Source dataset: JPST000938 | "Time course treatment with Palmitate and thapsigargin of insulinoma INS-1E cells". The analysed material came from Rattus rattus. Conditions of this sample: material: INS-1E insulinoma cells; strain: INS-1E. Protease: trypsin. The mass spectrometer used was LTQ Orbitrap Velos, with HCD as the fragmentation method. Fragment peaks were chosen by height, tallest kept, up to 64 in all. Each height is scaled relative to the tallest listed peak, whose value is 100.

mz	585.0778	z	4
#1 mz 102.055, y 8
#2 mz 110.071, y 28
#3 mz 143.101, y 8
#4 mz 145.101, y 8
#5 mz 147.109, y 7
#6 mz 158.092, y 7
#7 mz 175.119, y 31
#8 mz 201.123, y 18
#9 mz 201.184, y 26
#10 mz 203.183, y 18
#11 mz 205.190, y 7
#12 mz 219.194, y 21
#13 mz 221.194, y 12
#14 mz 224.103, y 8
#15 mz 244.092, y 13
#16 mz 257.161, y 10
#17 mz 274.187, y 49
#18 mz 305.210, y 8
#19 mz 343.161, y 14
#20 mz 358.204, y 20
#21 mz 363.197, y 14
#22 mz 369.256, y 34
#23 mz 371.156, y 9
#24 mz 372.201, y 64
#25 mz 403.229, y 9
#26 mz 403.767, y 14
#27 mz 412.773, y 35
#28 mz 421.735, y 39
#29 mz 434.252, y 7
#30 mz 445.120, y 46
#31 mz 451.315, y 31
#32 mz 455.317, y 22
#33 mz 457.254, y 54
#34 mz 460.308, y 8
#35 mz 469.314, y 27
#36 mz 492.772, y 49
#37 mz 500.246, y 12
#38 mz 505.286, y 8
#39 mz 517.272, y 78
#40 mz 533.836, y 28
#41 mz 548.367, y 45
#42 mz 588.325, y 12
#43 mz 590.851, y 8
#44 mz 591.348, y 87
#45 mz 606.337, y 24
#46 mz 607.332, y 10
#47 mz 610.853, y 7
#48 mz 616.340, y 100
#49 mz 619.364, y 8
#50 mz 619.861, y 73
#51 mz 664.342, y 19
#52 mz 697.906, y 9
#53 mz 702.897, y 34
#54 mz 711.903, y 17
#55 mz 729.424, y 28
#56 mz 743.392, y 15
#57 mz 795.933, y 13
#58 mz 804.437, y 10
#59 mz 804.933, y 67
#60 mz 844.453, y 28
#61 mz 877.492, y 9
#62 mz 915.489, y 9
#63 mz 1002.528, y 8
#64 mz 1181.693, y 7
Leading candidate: [iTRAQ8plex]-K[iTRAQ8plex]SIEDGPSADIVNEVR - 0.99
Monoisotopic mass: 2336.2797 Da | Precursor error: +1.0 ppm | Matched intensity: 57% | Precursor neutral mass: 2336.282 Da | Order not fixed by the main ion series: none
Identified fragments:
| m/z | ion |
|---|---|
| 102.06 | imm. E |
| 158.09 | y1-NH3 |
| 175.12 | y1 |
| 201.12 | int(SI) |
| 244.09 | int(NE) |
| 257.16 | y2-NH3 |
| 274.19 | y2 |
| 305.21 | cleaved tag |
| 343.16 | int(VNE) |
| 369.26 | b1²⁺ |
| 371.16 | int(PSAD) |
| 403.23 | y3 |
| 403.77 | b2-H2O²⁺ |
| 412.77 | b2²⁺ |
| 460.31 | b3-H2O²⁺ |
| 469.31 | b3²⁺ |
| 500.25 | y4-NH3 |
| 517.27 | y4 |
| 533.84 | b4²⁺ |
| 591.35 | b5²⁺ |
| 610.85 | b6-H2O²⁺ |
| 616.34 | y5 |
| 619.86 | b6²⁺ |
| 702.90 | b8-H2O²⁺ |
| 711.90 | b8²⁺ |
| 729.42 | y6 |
| 795.93 | b10-H2O²⁺ |
| 804.93 | b10²⁺ |
| 844.45 | y7 |
| 915.49 | y8 |
| 1002.53 | y9 |
| 1181.69 | b5 |